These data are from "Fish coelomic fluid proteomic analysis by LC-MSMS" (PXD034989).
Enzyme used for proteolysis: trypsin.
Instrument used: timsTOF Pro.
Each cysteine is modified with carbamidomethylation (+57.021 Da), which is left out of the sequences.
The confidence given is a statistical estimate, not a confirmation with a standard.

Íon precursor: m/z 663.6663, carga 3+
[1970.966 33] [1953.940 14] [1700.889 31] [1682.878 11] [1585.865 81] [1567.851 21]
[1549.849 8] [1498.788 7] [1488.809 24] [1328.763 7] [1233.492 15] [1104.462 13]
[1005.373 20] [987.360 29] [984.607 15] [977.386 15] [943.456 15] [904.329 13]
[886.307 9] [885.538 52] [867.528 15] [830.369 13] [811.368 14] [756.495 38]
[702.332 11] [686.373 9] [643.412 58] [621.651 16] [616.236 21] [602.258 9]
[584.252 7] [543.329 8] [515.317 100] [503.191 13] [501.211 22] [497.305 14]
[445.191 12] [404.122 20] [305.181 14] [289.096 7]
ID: CQDPCKDTVEIKPITGK (99%)
Modified residues: only the fixed ones
Molecular formula: C83H141N23O29S2
Precursor mass error: +3.2 ppm
Precursor neutral mass: 1987.977 Da
What each peak is: 305.181 is y3; 515.317 is y5; 643.412 is y6; 756.495 is y7; 885.538 is y8; 984.607 is y9; 543.329 is y10 2+; 1328.763 is y12; 1488.809 is y13; 1585.865 is y14; 1700.889 is y15; 289.096 is b2; 404.122 is b3; 904.329 is b7; 1005.373 is b8; 503.191 is b8 2+; 1233.492 is b10; 497.305 is y5-H2O; 867.528 is y8-H2O; 1567.851 is y14-H2O; 1682.878 is y15-H2O; 886.307 is b7-H2O; 987.360 is b8-H2O; 977.386 is a8; 445.191 is internal DTVE; 501.211 is internal DPCK; 602.258 is internal PCKDT